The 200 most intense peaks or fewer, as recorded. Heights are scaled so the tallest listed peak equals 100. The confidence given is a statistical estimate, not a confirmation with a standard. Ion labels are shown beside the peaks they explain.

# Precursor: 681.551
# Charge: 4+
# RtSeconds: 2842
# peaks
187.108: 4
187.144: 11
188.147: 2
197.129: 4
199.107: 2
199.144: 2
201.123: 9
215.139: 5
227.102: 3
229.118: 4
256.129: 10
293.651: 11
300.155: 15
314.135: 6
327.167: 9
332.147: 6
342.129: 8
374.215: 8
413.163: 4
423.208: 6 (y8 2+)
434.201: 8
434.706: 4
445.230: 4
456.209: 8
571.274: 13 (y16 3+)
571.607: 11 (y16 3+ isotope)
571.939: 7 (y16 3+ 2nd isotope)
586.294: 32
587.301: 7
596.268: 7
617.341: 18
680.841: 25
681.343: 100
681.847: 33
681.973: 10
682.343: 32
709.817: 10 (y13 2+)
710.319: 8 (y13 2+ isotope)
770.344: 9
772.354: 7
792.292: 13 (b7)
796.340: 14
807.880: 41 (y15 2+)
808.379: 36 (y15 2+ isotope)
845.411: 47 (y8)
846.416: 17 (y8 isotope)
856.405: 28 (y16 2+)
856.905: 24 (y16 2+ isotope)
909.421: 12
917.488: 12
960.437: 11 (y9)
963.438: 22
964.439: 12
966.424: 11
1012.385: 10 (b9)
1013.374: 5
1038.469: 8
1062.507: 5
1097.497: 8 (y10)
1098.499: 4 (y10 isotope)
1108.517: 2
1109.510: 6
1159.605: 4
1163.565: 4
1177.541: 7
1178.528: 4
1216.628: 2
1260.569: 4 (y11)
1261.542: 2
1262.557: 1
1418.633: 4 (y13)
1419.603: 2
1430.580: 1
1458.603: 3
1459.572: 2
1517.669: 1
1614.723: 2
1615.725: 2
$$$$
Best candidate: NDKDGMMYGPPVGTYHDPSTQEAGR [0.90]
Modifications: none
Bonds covered: 8 of 24
Source protein: Transcription factor 20 (Tcf20, Q9EPQ8)
Position in protein: 1166-1190
Organism: Mus musculus
Precursor neutral mass: 2722.175 Da

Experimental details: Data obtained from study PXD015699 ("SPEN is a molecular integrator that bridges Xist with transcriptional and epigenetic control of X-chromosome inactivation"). Sample from Mus musculus. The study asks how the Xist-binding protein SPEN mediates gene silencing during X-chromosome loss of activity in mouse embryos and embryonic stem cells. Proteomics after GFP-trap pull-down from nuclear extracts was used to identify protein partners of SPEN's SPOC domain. Conditions of this sample: material: nuclear extract; extract: GFP-trap immunoprecipitate. Digest: trypsin. Mass spectrometer: Q Exactive HF-X. Fragmentation method: HCD.